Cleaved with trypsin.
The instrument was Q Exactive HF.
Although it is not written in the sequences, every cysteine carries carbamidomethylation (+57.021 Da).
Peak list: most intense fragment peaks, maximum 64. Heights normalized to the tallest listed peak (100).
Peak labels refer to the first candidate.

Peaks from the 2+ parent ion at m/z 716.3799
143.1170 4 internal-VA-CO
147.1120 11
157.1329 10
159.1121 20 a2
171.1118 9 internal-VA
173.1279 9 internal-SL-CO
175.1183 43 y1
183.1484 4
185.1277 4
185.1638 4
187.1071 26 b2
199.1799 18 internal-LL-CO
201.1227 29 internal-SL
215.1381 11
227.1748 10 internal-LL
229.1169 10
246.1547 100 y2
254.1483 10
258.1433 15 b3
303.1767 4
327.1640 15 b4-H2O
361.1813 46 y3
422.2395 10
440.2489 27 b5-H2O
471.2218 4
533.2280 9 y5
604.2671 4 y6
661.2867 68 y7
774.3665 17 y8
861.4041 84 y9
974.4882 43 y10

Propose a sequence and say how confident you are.
1) SVASLLSLGAGN[Deamidated]N[Deamidated]AR (prob. 99%)